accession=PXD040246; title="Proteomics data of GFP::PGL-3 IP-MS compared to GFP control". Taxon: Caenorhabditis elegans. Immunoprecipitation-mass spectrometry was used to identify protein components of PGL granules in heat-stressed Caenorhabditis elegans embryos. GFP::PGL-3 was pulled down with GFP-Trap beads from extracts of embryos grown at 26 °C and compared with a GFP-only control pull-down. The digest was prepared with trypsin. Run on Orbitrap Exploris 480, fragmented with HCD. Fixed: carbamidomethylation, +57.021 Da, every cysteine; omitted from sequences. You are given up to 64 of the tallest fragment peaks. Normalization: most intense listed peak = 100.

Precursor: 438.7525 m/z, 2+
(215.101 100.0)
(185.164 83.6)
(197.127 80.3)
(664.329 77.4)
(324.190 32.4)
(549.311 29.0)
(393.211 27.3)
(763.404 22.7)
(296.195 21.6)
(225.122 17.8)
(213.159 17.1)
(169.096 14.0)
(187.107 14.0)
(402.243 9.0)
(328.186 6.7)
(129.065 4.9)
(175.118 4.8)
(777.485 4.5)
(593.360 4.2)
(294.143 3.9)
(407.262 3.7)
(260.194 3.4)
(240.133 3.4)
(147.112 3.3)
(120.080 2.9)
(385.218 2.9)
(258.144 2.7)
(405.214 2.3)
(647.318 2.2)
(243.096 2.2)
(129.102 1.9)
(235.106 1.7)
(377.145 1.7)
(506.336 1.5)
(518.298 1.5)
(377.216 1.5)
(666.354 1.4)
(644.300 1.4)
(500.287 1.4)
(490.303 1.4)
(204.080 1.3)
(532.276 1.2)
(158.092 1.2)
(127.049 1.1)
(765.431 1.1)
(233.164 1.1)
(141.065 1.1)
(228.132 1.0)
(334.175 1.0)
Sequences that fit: {"IVDFGIGR": "very strong, 99%"}
Mods: none
Matched intensity: 60%
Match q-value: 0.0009
Protein: Protein kinase domain-containing protein (C44C10.7, Q18615)
Assignments: [(120.080, "imm F"), (158.092, "y1-17"), (175.118, "y1"), (185.164, "a2"), (187.107, "internal VD-28"), (213.159, "b2"), (215.101, "internal VD"), (228.132, "internal GIG"), (328.186, "b3"), (385.218, "y4-17"), (402.243, "y4"), (532.276, "b5"), (549.311, "y5"), (647.318, "y6-17"), (664.329, "y6"), (763.404, "y7")]